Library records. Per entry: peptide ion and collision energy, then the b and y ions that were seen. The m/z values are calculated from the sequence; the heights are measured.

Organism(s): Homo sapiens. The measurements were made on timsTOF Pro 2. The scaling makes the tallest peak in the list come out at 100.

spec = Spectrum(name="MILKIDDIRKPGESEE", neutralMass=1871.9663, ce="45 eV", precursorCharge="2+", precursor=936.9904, peak_mz=np.array([358.216,486.311,599.395,647.252,714.422,829.449,1044.532,1159.559,1226.729,1274.586,1387.670,1515.765]), intensity=np.array([93,42,75,100,57,53,40,48,44,46,30,45]), label=["b3","b4","b5","y6","b6","b7","y9","y10","b10","y11","y12","y13"])

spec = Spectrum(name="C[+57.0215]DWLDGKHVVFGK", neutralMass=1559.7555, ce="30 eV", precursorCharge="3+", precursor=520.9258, peak_mz=np.array([276.065,351.203,436.261,450.271,462.144,493.775,506.719,549.340,550.317,556.253,575.228,605.787,643.356,686.398,690.255,700.870,814.493,871.515,986.542,1012.431,1099.626]), intensity=np.array([55,100,52,55,87,80,50,33,76,36,36,49,70,48,24,49,25,56,37,49,21]), label=["b2","y3","y8++","y4","b3","y9++","b8++","y5","y10++","b9++","b4","b10++","y11++","y6","b5","y12++","y7","y8","y9","b8","y10"])

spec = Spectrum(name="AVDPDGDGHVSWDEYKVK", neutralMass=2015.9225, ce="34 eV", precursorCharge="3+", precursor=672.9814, peak_mz=np.array([286.140,374.276,383.193,537.340,555.241,577.298,645.828,666.382,674.338,760.362,781.409,817.876,866.402,923.916,967.488,973.450,1054.520,1153.589,1347.669]), intensity=np.array([28,59,24,24,27,40,35,27,47,21,44,33,100,62,21,30,30,21,21]), label=["b3","y3","b4","y4","b6","y9++","y10++","y5","y11++","y13++","y6","y14++","y15++","y16++","y7","y17++","y8","y9","y11"])

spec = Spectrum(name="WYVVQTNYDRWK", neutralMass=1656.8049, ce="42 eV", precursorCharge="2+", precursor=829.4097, peak_mz=np.array([350.150,449.218,489.293,548.287,604.320,676.345,767.383,777.393,881.426,982.474,1110.533,1169.526,1209.601,1308.670,1325.627,1471.733]), intensity=np.array([82,37,75,100,24,65,8,57,46,60,64,38,50,25,61,21]), label=["b2","b3","y3","b4","y4","b5","y5","b6","y6","y7","y8","b9","y9","y10","b10","y11"])

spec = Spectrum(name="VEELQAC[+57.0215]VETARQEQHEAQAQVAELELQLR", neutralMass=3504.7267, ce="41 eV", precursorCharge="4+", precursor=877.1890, peak_mz=np.array([229.118,358.161,416.262,471.245,529.346,599.304,658.388,670.341,771.472,830.371,900.515,929.440,971.552,1070.620,1154.535,1198.679,1218.564,1368.138,1597.854]), intensity=np.array([50,34,39,66,100,43,27,31,44,33,42,36,31,9,67,15,73,71,26]), label=["b2","b3","y3","b4","y4","b5","y5","b6","y6","b7","y7","b8","y8","y9","b20++","y10","b21++","b24++","y14"])

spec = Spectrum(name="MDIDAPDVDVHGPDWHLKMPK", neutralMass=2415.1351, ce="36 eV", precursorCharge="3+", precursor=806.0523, peak_mz=np.array([247.075,360.159,375.206,470.265,475.186,503.301,546.223,604.766,604.816,643.276,722.880,780.393,829.927,887.441,900.886,935.967,939.523,971.486,972.398,1021.475,1028.999,1071.466,1085.541,1086.996,1143.055,1151.603,1208.525,1208.625]), intensity=np.array([34,37,31,65,25,47,66,40,40,28,55,48,46,33,31,100,25,41,23,33,86,28,34,48,32,13,23,26]), label=["b2","b3","y3","y7++","b4","y4","b5","b11++","y10++","b6","y12++","y13++","y14++","y15++","b16++","y16++","y7","y17++","b9","b18++","y18++","b10","y19++","b19++","y20++","y9","b11","y10"])

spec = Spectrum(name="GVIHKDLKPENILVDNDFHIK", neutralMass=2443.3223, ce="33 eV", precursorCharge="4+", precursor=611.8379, peak_mz=np.array([260.197,407.240,444.714,446.274,535.335,544.324,616.343,650.362,659.351,664.354,672.885,729.427,763.446,773.394,777.402,778.962,836.475,888.421,891.541,951.010,987.489,1024.544,1100.573,1117.636,1213.658,1456.743]), intensity=np.array([32,36,53,37,45,42,70,31,59,14,28,33,34,44,100,49,25,32,26,46,45,37,41,4,24,20]), label=["y2","b4","y7++","b8++","b5","y4","b11++","b6","y5","y11++","b12++","b13++","b7","y6","y13++","b14++","b15++","y7","b8","b17++","y8","b18++","y9","b10","y10","y12"])

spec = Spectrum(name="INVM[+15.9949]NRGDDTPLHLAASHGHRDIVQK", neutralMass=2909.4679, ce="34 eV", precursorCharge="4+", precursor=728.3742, peak_mz=np.array([275.171,374.240,487.324,545.299,602.351,659.852,716.394,740.354,784.924,796.896,889.992,916.431,1031.458,1084.054,1132.505,1342.642]), intensity=np.array([82,97,55,100,54,75,89,83,75,73,77,67,68,57,65,73]), label=["y2","y3","y4","y9++","y5","y12++","y13++","b13++","y14++","b14++","y16++","b8","b9","y20++","b10","b12"])

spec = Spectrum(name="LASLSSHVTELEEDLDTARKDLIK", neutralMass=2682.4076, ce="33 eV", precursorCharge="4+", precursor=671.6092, peak_mz=np.array([348.687,373.281,586.854,644.367,773.410,829.952,894.473,944.589,944.997,994.531,1059.616,1106.576,1138.610]), intensity=np.array([90,38,96,64,82,88,93,88,82,57,78,100,75]), label=["b7++","y3","y10++","y11++","y13++","y14++","y15++","y8","y16++","y17++","y9","y19++","b11"])

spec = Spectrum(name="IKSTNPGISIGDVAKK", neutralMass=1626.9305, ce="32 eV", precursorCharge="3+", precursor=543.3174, peak_mz=np.array([275.208,280.674,309.184,346.245,409.243,430.266,445.313,494.295,542.822,544.309,560.340,599.843,617.362,641.362,693.883,698.383,730.446,811.467,817.478,898.499,930.562,987.583,1084.636,1198.679]), intensity=np.array([62,61,74,35,69,29,26,40,30,24,39,28,71,21,46,77,44,57,100,57,45,32,25,10]), label=["y2","y5++","y6++","y3","y8++","b4","y4","y10++","y11++","b5","y5","y12++","y6","b6","y14++","b7","y7","b8","y8","b9","y9","y10","y11","y12"])

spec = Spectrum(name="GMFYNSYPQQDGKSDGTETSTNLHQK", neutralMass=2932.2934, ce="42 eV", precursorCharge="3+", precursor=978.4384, peak_mz=np.array([275.171,336.138,412.230,613.244,700.276,709.331,827.437,863.339,928.485,960.392,1003.415,1035.988,1057.527,1158.575,1161.036,1215.596,1218.057,1261.542,1330.072,1331.536,1602.772]), intensity=np.array([63,59,65,50,59,84,66,65,51,42,49,93,99,67,94,31,65,100,45,86,44]), label=["y2","b3","y3","b5","b6","y13++","y7","b7","y8","b8","b18++","y19++","y9","y10","y21++","y11","y22++","b23++","b24++","b11","y15"])

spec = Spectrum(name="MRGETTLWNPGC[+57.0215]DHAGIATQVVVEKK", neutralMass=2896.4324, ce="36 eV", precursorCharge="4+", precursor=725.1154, peak_mz=np.array([275.208,338.658,395.200,404.250,465.785,474.213,488.239,501.303,503.319,545.261,575.261,586.356,602.387,621.874,676.308,690.404,701.456,747.917,789.392,827.933,828.356,829.514,856.443,904.970,930.562,961.991,975.472,984.446,1001.599,1034.970,1055.031,1089.515,1098.999,1114.683,1148.534,1171.704,1242.742]), intensity=np.array([24,32,3,19,25,26,32,33,21,21,14,25,16,25,45,14,17,16,100,19,14,35,15,62,13,17,19,27,13,18,43,24,25,20,20,12,3]), label=["y2","b6++","b7++","y3","y8++","b4","b8++","y9++","y4","b9++","b5","y11++","y5","y12++","b6","y13++","y6","y14++","b7","y15++","b14++","y7","y16++","y17++","y8","y18++","b8","b18++","y9","b19++","y19++","b9","b20++","y10","b21++","y11","y12"])

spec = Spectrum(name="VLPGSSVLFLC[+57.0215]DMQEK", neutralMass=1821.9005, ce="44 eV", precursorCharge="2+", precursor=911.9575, peak_mz=np.array([367.234,404.214,535.254,541.298,640.366,650.281,753.451,810.312,900.519,923.396,1013.603,1070.464,1173.634,1183.549,1282.617,1369.649,1456.681,1513.703,1610.755]), intensity=np.array([33,55,44,78,21,100,53,100,11,75,44,62,30,42,61,37,9,9,45]), label=["b4","y3","y4","b6","b7","y5","b8","y6","b9","y7","b10","y8","b11","y9","y10","y11","y12","y13","y14"])